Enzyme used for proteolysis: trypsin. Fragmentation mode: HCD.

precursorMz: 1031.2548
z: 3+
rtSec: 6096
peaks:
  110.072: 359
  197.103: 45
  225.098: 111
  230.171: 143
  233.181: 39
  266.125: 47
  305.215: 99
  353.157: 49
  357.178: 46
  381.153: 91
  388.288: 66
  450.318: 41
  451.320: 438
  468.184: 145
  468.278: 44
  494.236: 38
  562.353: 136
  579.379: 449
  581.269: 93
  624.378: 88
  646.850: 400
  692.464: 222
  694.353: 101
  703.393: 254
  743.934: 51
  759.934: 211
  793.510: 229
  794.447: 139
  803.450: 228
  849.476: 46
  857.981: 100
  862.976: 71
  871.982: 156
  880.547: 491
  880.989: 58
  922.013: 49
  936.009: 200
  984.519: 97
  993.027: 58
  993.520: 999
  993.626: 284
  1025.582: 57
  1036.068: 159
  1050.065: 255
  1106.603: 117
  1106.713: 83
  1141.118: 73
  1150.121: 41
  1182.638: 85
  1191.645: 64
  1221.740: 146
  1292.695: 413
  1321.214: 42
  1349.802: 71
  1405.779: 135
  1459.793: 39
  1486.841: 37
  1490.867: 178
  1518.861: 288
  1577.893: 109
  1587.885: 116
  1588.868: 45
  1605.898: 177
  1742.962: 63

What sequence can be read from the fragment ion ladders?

The precursor, m/z 1031.2548 with charge state 3+, has neutral mass 3090.743 Da.

y series, read from the C-terminus, beginning at water plus a proton (19.018):
y1 451.320: +432.302 = K(+304.21)
y2 579.379: +128.059 = Q
y3 692.464: +113.085 = L/I
y4 793.510: +101.046 = T
y5 880.547: +87.037 = S
y6 993.626: +113.079 = L/I
y7 1106.713: +113.087 = L/I
y8 1221.740: +115.027 = D
y9 1349.802: +128.062 = Q
How far from the last y ion to MH+? 1741.95 = a stretch of undetermined residues

b ions: N-terminus first, starting mass one proton (1.007):
b1 468.278: +467.271 = Y with the terminal +304.21
b2 624.378: +156.100 = R
b 1292.695: +668.317 = a stretch of undetermined residues
b 1405.779: +113.084 = L/I
b 1518.861: +113.082 = L/I
b 1605.898: +87.037 = S
b 1742.962: +137.064 = H

From these steps alone: (tmtpro)-YR{668.317}LLSHQDLLSTLQK(tmtpro). Any L could be I.

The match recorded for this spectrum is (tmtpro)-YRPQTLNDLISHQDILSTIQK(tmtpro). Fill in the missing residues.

- PQTLND: calculated 668.313, observed 668.317
Its calculated mass is 3090.732 Da, and the precursor gives 3090.743.

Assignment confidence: high, 99%
Peak assignments:
110.072: H immonium
197.103: int(SH-CO)
225.098: int(SH)
266.125: int(HQ)
305.215: tag ion
353.157: int(SHQ)
357.178: int(QDI)
381.153: int(HQD)
451.320: y1
468.184: int(SHQD)
468.278: b1
494.236: int(HQDI)
562.353: y2-NH3
579.379: y2
624.378: b2
646.850: b8²⁺
692.464: y3
703.393: b9²⁺
743.934: y10²⁺
759.934: b10²⁺
793.510: y4
794.447: b11-H2O²⁺
803.450: b11²⁺
862.976: b12-H2O²⁺
871.982: b12²⁺
880.547: y5
936.009: b13²⁺
984.519: b14-H2O²⁺
993.520: b14²⁺
993.626: y6
1025.582: prec-NH3³⁺
1050.065: b15²⁺
1106.603: b16²⁺
1106.713: y7
1141.118: b17-H2O²⁺
1150.121: b17²⁺
1191.645: b18-H2O²⁺
1221.740: y8
1292.695: b8
1321.214: b20²⁺
1349.802: y9
1405.779: b9
1490.867: a10
1518.861: b10
1577.893: a11
1587.885: b11-H2O
1588.868: b11-NH3
1605.898: b11
1742.962: b12